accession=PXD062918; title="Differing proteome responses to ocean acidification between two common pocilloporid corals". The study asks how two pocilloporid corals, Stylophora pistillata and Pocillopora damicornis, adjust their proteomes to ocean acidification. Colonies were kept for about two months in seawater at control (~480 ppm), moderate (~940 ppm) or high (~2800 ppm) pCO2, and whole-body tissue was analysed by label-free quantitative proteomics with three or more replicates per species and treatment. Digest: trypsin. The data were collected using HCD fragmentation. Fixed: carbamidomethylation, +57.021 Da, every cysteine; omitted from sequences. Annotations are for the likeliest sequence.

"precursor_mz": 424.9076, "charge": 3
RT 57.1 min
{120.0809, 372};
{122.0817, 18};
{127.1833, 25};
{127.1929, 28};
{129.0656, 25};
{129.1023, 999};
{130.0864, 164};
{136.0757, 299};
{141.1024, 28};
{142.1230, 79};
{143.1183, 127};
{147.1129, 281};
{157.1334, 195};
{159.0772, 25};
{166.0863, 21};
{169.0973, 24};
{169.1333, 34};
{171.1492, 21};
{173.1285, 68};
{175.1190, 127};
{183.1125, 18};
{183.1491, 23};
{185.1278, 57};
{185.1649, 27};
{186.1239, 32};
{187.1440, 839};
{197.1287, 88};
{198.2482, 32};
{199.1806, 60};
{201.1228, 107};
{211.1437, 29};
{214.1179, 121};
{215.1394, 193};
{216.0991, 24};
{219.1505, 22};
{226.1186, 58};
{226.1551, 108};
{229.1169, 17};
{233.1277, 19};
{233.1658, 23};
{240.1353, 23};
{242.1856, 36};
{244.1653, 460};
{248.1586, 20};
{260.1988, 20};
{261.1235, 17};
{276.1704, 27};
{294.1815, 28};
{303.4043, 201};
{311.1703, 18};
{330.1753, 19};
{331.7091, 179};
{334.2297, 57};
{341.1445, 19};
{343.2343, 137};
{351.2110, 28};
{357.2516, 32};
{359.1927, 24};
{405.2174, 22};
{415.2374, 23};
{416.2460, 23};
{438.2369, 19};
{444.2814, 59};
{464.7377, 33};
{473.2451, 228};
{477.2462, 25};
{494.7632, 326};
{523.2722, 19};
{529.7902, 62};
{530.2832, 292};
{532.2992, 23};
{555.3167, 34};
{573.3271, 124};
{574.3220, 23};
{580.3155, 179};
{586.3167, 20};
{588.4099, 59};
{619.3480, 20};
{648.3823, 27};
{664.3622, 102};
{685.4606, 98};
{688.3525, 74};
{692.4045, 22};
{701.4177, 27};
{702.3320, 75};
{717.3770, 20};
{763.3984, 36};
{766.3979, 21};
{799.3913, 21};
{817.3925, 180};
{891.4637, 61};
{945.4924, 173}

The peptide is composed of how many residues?
Residues: 11.

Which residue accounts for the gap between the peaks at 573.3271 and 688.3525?
The observed gap, 115.0254, agrees with the residue mass of aspartate (D), 115.0269.

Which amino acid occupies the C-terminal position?
Residue: lysine (K).

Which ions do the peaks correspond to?
129.1023 y1-18; 130.0864 y1-17; 147.1129 y1; 187.1440 a2; 197.1287 b2-18; 215.1394 b2; 226.1551 y2-18; 244.1653 y2; 343.2343 internal TIK; 357.2516 y3; 444.2814 y4; 464.7377 y8-17^2; 473.2451 y8^2; 529.7902 y9^2; 555.3167 y5-18; 573.3271 y5; 580.3155 y10^2; 688.3525 y6; 799.3913 y7-18; 817.3925 y7; 945.4924 y8

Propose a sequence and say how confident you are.
ITIKEDESLPK
ID confidence: 0.99

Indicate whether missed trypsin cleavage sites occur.
1: after K4.

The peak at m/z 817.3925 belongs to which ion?
m/z 817.3925 is identified as y7, representing the last 7 residues (EDESLPK), charge 1+.